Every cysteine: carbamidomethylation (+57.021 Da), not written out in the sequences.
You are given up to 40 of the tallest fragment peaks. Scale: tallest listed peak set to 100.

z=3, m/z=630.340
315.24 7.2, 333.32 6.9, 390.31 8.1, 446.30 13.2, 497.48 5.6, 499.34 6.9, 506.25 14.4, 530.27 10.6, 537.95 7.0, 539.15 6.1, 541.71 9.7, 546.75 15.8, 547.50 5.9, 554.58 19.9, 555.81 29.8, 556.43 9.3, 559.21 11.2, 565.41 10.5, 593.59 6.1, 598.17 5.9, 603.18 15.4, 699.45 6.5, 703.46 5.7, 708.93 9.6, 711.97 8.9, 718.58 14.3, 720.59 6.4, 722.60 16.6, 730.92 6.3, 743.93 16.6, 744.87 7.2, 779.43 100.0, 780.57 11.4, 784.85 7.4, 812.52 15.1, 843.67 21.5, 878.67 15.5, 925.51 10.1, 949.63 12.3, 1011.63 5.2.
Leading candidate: GKSPEEALQAVYGLIEGK (high, 99%)
Modifications: none
Molecular formula: C84H137N21O28
Explained intensity: 58%
Bond coverage: 9 of 17
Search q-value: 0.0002
Protein's organism: Gallus gallus
Stretches of unproven order: G1-E5, E6-A7, Y12-G13, E16-K18
Ions assigned:
| m/z | ion |
|---|---|
| 333.32 | y3 |
| 446.30 | y4 |
| 559.21 | y5 |
| 779.43 | y7 |
| 390.31 | y7^2+ |
| 878.67 | y8 |
| 949.63 | y9 |
| 499.34 | b5 |
| 699.45 | b7 |
| 812.52 | b8 |
| 1011.63 | b10 |
| 506.25 | b10^2+ |
| 555.81 | b11^2+ |
| 722.60 | b14^2+ |
| 497.48 | b10-H2O^2+ |
| 843.67 | b16^2+ or y16-H2O^2+ |
| 780.57 | y7 13C |

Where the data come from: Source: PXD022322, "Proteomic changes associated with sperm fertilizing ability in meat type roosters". Organism of origin: Gallus gallus. Sperm proteins separated by SDS-PAGE, gel slices reduced, alkylated, trypsin digested; nanoLC (C18, 90 min gradient) on LTQ Orbitrap Velos, positive DDA, CID, triplicate injections. The sample: material: spermatozoa. Digestion protease: trypsin. Instrument of acquisition: LTQ Orbitrap Velos. Fragment masses are of low resolution, good to about 0.5 m/z.